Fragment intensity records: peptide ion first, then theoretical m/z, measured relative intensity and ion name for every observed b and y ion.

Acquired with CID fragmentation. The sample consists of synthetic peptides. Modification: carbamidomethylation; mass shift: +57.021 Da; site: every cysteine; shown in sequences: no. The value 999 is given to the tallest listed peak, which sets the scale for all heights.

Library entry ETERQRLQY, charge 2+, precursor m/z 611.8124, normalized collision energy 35
182.081 16 y1
231.098 9 b2
258.624 2 b4(2+)
310.140 27 y2
322.654 4 b5(2+)
354.195 3 y5(2+)
360.140 3 b3
400.704 183 b6(2+)
432.246 649 y6(2+)
457.246 167 b7(2+)
496.767 43 y7(2+)
516.241 74 b4
521.275 999 b8(2+)
547.291 859 y8(2+)
579.325 83 y4
644.300 38 b5
707.383 182 y5
800.401 20 b6
863.485 3 y6
913.485 7 b7
992.527 1 y7
1041.544 2 b8
1093.575 1 y8

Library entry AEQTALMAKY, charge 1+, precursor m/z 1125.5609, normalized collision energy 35
329.146 35 b3
381.213 55 y3
430.193 47 b4
501.230 166 b5
512.254 295 y4
614.314 571 b6
625.338 263 y5
696.375 121 y6
745.355 645 b7
797.423 140 y7
816.392 999 b8
925.481 259 y8
944.487 159 b9
1054.524 15 y9

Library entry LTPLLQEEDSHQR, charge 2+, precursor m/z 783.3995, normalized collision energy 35
303.178 45 y2
312.192 9 b3
386.173 7 y6(2+)
425.276 27 b4
440.236 41 y3
450.694 12 y7(2+)
527.268 110 y4
538.360 30 b5
571.265 67 y9(2+)
627.807 22 y10(2+)
632.314 14 b11(2+)
642.295 55 y5
666.419 29 b6
676.334 999 y11(2+)
696.344 15 b12(2+)
726.857 92 y12(2+)
771.338 83 y6
795.461 8 b7
900.381 130 y7
924.504 12 b8
1028.439 153 y8
1039.531 28 b9
1126.563 10 b10
1141.523 99 y9
1254.607 10 y10
1263.622 38 b11
1351.660 48 y11
1391.680 17 b12

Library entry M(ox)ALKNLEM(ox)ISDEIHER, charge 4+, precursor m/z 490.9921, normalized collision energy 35
152.584 1 y2(2+)
175.119 25 y1
185.440 11 y4(3+)
219.080 87 b2
221.114 78 y3(2+)
228.454 11 y5(3+)
266.796 2 y6(3+)
277.656 170 y4(2+)
287.655 7 b5(2+)
295.807 7 y7(3+)
304.162 74 y2
332.164 89 b3
333.502 89 y8(3+)
342.177 85 y5(2+)
344.197 54 b6(2+)
382.513 193 y9(3+)
399.691 92 y6(2+)
408.718 177 b7(2+)
425.528 51 y10(3+)
441.220 219 y3
443.207 373 y7(2+)
460.259 27 b4
482.236 690 b8(2+)
499.749 205 y8(2+)
501.237 75 y12(3+)
538.778 59 b9(2+)
553.269 8 b14(3+)
554.305 51 y4
573.266 999 y9(2+)
574.302 235 b5
581.630 798 y14(3+)
582.294 245 b10(2+)
596.283 22 b15(3+)
605.309 363 y15(3+)
637.788 131 y10(2+)
639.807 43 b11(2+)
683.347 33 y5
687.386 95 b6
694.330 19 y11(2+)
704.328 81 b12(2+)
751.351 73 y12(2+)
798.374 44 y6
815.399 13 y13(2+)
816.428 67 b7
829.400 3 b14(2+)
885.406 66 y7
963.464 23 b8
998.490 5 y8
1076.548 5 b9
1145.526 1 y9
1163.580 1 b10

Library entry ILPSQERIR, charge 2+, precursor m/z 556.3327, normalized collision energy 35
175.119 199 y1
227.175 140 b2
287.177 10 y4(2+)
288.203 165 y2
324.228 8 b3
351.206 54 y5(2+)
411.260 15 b4
499.791 802 y8(2+)
539.319 59 b5
573.347 71 y4
668.361 150 b6
701.405 64 y5
788.437 123 y6
824.462 211 b7
885.490 999 y7
937.547 356 b8
998.574 12 y8

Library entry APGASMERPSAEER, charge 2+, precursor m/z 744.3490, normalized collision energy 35
226.119 31 b3
297.156 25 b4
304.162 546 y2
384.188 11 b5
400.690 13 b8(2+)
422.717 65 y7(2+)
433.204 28 y3
449.216 5 b9(2+)
487.239 35 y8(2+)
504.241 41 y4
515.228 45 b6
528.251 17 b11(2+)
591.273 29 y5
592.772 39 b12(2+)
596.275 48 y10(2+)
631.793 111 y11(2+)
644.271 163 b7
657.293 97 b13(2+)
660.304 515 y12(2+)
688.326 517 y6
708.830 165 y13(2+)
800.372 223 b8
844.427 166 y7
897.425 11 b9
973.470 20 y8
984.457 30 b10
1055.494 57 b11
1104.510 9 y9
1184.536 999 b12
1191.542 6 y10
1262.579 3 y11
1313.579 355 b13
1319.601 5 y12

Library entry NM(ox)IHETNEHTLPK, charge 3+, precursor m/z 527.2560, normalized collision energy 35
147.113 1 y1
179.128 2 y3(2+)
244.166 117 y2
262.086 172 b2
298.182 55 y5(2+)
321.139 4 b5(2+)
357.250 41 y3
362.703 15 y6(2+)
371.663 8 b6(2+)
375.170 53 b3
419.725 30 y7(2+)
428.685 18 b7(2+)
458.297 109 y4
470.248 105 y8(2+)
512.229 70 b4
534.770 30 y9(2+)
561.735 82 b9(2+)
595.356 127 y5
603.299 422 y10(2+)
612.259 140 b10(2+)
641.271 50 b5
659.841 999 y11(2+)
668.801 215 b11(2+)
717.328 137 b12(2+)
724.399 47 y6
733.359 60 y12(2+)
742.319 13 b6
838.442 29 y7
856.362 20 b7
939.489 25 y8
985.404 37 b8
1068.532 32 y9
1205.591 1 y10
1223.511 2 b10
1336.595 1 b11

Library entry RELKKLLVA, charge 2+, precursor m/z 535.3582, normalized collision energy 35
189.123 10 y2
264.169 2 b4(2+)
272.197 1 y5(2+)
286.151 6 b2
302.207 4 y3
328.216 12 b5(2+)
336.244 1 y6(2+)
384.758 32 b6(2+)
399.235 10 b3
415.292 3 y4
441.300 253 b7(2+)
490.834 999 b8(2+)
527.330 60 b4
543.386 6 y5
655.425 39 b5
671.481 3 y6
768.509 35 b6
784.565 3 y7
881.593 26 b7
913.608 1 y8
980.661 2 b8

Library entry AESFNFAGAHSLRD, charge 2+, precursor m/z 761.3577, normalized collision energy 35
288.119 36 b3
290.146 59 y2
378.193 7 y7(2+)
403.230 73 y3
413.712 32 y8(2+)
435.187 40 b4
487.246 41 y9(2+)
490.262 358 y4
544.268 111 y10(2+)
549.230 78 b5
560.246 22 b11(2+)
617.802 217 y11(2+)
627.321 479 y5
661.318 999 y12(2+)
694.839 474 b13(2+)
696.299 135 b6
698.358 189 y6
755.379 189 y7
767.336 9 b7
824.357 30 b8
826.417 717 y8
895.394 62 b9
973.485 383 y9
1032.453 265 b10
1087.528 274 y10
1119.485 87 b11
1232.569 51 b12
1234.596 52 y11
1321.628 61 y12

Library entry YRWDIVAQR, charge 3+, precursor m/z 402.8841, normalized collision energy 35
152.092 1 y2(2+)
175.119 35 y1
187.611 42 y3(2+)
237.145 354 y4(2+)
253.629 2 b3(2+)
293.687 29 y5(2+)
303.178 180 y2
311.143 42 b4(2+)
320.172 10 b2
351.201 3 y6(2+)
367.685 422 b5(2+)
374.215 999 y3
417.219 444 b6(2+)
444.240 16 y7(2+)
452.737 84 b7(2+)
473.283 464 y4
506.251 22 b3
516.767 16 b8(2+)
586.367 12 y5
621.278 152 b4
701.394 1 y6
734.362 316 b5
833.430 28 b6
904.468 2 b7

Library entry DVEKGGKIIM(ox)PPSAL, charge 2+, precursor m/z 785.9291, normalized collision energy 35
290.171 5 y3
344.145 21 b3
387.224 87 y4
470.777 3 b9(2+)
472.240 18 b4
484.277 999 y5
493.291 2 y9(2+)
529.262 14 b5
544.294 4 b10(2+)
550.313 9 y11(2+)
586.283 19 b6
592.821 10 b11(2+)
614.360 96 y12(2+)
631.312 198 y6
641.347 18 b12(2+)
678.881 58 y13(2+)
684.863 83 b13(2+)
714.378 63 b7
720.382 301 b14(2+)
728.416 105 y14(2+)
744.396 81 y7
827.462 52 b8
857.480 27 y8
940.546 280 b9
985.575 21 y9
1042.597 38 y10
1087.582 884 b10
1099.618 179 y11
1184.634 21 b11
1227.713 23 y12
1356.755 5 y13
1368.719 2 b13
1439.756 1 b14

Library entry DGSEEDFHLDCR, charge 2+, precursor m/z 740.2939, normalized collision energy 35
260.088 172 b3
335.150 999 y2
389.130 18 b4
424.198 32 y6(2+)
450.177 238 y3
459.167 7 b8(2+)
518.173 41 b5
546.232 92 y8(2+)
563.261 433 y4
573.223 18 b10(2+)
610.754 141 y9(2+)
633.200 119 b6
653.238 34 b11(2+)
654.270 165 y10(2+)
682.780 930 y11(2+)
700.320 621 y5
780.268 92 b7
847.388 407 y6
917.327 316 b8
962.415 355 y7
1030.411 396 b9
1091.458 213 y8
1145.438 989 b10
1220.500 31 y9
1305.469 42 b11
1307.532 11 y10

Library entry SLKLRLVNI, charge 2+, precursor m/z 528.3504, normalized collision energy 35
201.123 79 b2
246.145 194 y2
299.705 8 b5(2+)
329.218 25 b3
345.213 27 y3
356.247 20 b6(2+)
405.782 160 b7(2+)
428.292 999 y7(2+)
442.302 117 b4
458.297 21 y4
462.803 339 b8(2+)
484.834 65 y8(2+)
598.404 101 b5
614.398 286 y5
711.488 109 b6
727.482 579 y6
810.556 574 b7
855.577 309 y7
924.599 50 b8
968.661 1 y8